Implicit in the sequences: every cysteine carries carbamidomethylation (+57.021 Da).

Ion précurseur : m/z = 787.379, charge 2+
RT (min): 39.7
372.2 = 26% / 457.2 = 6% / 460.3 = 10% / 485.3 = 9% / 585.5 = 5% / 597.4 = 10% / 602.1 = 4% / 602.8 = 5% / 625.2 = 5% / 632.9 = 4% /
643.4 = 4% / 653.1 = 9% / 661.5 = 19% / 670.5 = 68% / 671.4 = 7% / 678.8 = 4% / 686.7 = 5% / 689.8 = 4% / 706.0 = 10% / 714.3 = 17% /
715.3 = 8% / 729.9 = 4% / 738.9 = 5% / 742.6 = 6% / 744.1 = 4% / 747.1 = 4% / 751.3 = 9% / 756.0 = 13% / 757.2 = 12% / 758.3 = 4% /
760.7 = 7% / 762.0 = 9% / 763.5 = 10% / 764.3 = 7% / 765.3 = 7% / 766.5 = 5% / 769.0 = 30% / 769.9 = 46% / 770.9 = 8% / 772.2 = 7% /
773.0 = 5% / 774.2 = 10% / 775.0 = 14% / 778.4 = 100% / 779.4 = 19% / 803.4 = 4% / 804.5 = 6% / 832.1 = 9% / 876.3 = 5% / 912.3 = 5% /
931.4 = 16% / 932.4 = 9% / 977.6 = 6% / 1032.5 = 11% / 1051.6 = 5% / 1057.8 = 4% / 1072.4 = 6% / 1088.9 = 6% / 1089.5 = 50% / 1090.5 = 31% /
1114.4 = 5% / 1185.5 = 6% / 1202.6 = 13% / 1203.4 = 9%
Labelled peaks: 460.3 [y5], 597.4 [y6], 931.4 [y9], 1032.5 [y10], 1089.5 [y11], 1202.6 [y12], 670.5 [y13^2], 706.0 [y14^2], 372.2 [b3], 485.3 [b4], 643.4 [b6], 977.6 [b9], 1114.4 [b10], 661.5 [y13-H2O^2], 457.2 [a4], 778.4 [precursor-H2O^2], 932.4 [y9 isotope], 1090.5 [y11 isotope], 1203.4 [y12 isotope]
Top candidate: YAHLGTGNYHAGNAK
ID confidence: 0.99
Molecular formula: C69H100N22O21 | Explained intensity: 52% | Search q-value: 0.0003 | Observed mass: 1572.743 Da

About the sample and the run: Peptides were produced with trypsin as the protease. The peptide ions were fragmented by CID; the mass spectrometer was LTQ Orbitrap Velos. Fragment tolerance: 0.5 m/z.